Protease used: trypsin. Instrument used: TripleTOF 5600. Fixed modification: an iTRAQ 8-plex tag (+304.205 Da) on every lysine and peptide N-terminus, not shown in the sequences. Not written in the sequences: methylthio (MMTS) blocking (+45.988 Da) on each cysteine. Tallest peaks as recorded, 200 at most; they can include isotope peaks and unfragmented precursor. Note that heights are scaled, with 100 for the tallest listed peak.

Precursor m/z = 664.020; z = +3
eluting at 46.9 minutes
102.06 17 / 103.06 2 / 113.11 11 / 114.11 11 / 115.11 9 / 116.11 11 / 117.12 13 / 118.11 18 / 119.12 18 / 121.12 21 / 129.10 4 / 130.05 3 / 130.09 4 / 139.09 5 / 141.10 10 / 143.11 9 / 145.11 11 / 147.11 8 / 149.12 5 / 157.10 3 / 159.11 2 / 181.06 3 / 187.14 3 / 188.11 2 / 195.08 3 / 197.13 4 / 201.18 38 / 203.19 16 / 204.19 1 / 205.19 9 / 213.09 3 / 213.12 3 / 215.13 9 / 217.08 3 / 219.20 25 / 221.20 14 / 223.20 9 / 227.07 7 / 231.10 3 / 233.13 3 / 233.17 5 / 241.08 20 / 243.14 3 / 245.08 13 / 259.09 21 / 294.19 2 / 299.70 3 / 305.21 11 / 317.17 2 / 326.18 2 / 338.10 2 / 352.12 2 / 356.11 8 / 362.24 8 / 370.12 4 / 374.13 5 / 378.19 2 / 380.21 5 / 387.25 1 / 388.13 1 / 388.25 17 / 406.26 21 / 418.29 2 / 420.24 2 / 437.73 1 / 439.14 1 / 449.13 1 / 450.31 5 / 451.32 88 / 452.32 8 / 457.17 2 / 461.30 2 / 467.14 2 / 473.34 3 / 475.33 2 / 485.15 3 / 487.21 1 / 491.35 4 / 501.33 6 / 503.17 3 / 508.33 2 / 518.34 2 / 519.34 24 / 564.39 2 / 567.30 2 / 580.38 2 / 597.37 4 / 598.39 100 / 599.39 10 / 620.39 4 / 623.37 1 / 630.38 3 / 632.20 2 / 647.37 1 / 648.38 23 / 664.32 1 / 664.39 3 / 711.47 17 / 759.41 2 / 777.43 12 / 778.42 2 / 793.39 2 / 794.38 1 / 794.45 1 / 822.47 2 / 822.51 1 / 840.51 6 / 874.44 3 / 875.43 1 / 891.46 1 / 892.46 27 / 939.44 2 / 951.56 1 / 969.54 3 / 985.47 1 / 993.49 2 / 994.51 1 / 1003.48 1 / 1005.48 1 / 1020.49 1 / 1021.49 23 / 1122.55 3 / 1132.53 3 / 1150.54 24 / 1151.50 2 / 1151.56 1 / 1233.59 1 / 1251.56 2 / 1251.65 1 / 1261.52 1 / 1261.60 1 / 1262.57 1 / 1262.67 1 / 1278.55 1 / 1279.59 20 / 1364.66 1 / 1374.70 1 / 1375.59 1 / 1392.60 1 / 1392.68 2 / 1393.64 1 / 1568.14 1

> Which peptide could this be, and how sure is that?
TLEEDEEELFK (confident)

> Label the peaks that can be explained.
451.32 [y1]; 598.39 [y2]; 299.70 [y2(2+)]; 711.47 [y3]; 840.51 [y4]; 969.54 [y5]; 406.26 [b1]; 519.34 [b2]; 648.38 [b3]; 777.43 [b4]; 892.46 [b5]; 1021.49 [b6]; 1150.54 [b7]; 1279.59 [b8]; 1392.68 [b9]; 580.38 [y2-H2O]; 822.51 [y4-H2O]; 951.56 [y5-H2O]; 501.33 [b2-H2O]; 630.38 [b3-H2O]; 759.41 [b4-H2O]; 874.44 [b5-H2O]; 1003.48 [b6-H2O]; 1132.53 [b7-H2O]; 491.35 [a2]; 620.39 [a3]; 1122.55 [a7]; 1364.66 [a9]; 217.08 [internal ED-CO]; 227.07 [internal ED-H2O]; 245.08 [internal ED]; 259.09 [internal EE]; 370.12 [internal EEE-H2O]; 388.13 [internal EEE]; 305.21 [tag ion]; 113.11 [reporter ion]; 114.11 [reporter ion]; 115.11 [reporter ion]; 116.11 [reporter ion]; 117.12 [reporter ion]; 118.11 [reporter ion]; 119.12 [reporter ion]; 121.12 [reporter ion]; 452.32 [y1+i]; 599.39 [y2+i]

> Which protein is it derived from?
Ran-specific GTPase-activating protein (RANBP1, P43487), residues 40 to 50.

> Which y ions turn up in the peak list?
y1, y2, y3, y4 and y5.

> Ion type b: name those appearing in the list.
b1, b2, b3, b4, b5, b6, b7, b8 and b9.

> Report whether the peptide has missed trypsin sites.
No.